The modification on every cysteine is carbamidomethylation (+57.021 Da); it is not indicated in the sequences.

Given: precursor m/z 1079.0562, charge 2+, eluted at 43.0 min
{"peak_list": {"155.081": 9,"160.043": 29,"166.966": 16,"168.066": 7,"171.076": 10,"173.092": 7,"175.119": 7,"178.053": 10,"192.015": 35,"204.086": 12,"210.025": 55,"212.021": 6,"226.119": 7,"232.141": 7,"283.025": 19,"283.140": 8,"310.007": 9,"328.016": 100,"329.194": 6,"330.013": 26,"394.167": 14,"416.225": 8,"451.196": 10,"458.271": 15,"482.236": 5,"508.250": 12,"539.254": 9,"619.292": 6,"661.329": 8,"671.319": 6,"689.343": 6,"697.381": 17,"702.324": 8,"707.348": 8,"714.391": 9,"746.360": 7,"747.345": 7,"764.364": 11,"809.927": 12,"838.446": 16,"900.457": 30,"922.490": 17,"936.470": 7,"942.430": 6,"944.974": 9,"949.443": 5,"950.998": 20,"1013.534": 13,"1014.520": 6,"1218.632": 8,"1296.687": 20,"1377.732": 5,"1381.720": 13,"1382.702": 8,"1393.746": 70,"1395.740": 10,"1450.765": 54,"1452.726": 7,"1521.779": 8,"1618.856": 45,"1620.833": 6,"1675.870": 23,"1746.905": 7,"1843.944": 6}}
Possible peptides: {"GAQGPAGPAGPP(+15.99)GLIGEQGISGPR": "likely"}
Precursor neutral mass: 2156.098 Da
Matched peaks:
internal GP: 155.08
internal P(+15.99)G: 171.08
y1: 175.12
internal GPA: 226.12
internal QGP: 283.14
y3: 329.19
b5-NH3: 394.17
y4: 416.23
b6: 482.24
b7: 539.25
b8-NH3: 619.29
b9-H2O: 689.34
y14 2+: 697.38
b9: 707.35
y7: 714.39
b10-H2O: 746.36
b10-NH3: 747.35
b10: 764.36
y17 2+: 809.93
y18 2+: 838.45
y9: 900.46
y20 2+: 922.49
y21 2+: 951.00
y10: 1013.53
y13: 1296.69
y14: 1393.75
y15: 1450.77
y16: 1521.78
y17: 1618.86
y18: 1675.87
y19: 1746.91
y20: 1843.94

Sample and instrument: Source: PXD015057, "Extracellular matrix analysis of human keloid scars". This sample is of Homo sapiens origin. The proteins were cleaved with trypsin. Acquired on Q Exactive.